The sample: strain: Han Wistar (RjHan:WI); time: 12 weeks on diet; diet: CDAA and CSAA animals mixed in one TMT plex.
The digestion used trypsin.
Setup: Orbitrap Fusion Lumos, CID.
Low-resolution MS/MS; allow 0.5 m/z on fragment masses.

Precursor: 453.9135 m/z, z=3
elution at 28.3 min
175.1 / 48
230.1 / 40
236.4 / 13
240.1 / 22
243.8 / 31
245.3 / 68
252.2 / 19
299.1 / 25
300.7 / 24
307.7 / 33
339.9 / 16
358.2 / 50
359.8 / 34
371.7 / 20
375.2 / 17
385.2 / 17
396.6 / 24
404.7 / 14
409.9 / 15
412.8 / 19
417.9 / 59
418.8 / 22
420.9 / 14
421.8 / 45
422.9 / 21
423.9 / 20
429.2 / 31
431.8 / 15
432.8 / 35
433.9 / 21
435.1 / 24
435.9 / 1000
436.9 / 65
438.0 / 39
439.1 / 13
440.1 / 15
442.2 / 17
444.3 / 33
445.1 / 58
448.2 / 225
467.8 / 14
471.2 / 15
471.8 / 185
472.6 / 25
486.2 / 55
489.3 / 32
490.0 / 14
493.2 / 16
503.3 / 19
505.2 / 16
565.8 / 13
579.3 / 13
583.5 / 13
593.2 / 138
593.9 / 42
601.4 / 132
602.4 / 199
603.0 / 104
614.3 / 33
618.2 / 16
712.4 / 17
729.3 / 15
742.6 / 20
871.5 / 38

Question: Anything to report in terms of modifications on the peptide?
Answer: Yes, a TMT 6/10/11-plex tag on the N-terminus.

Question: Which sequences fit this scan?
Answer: (tmt)-QQQQESARR 99%

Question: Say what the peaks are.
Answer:
- b5^2, 435.9
- precursor-H2O^3, 448.2
- b8^2, 593.2
- y5-NH3, 601.4
- y4^2, 245.3
- b2, 486.2
- b1, 358.2
- y1, 175.1
- b5, 871.5
- b3, 614.3
- y4, 489.3

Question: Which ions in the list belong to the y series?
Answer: y1 and y4.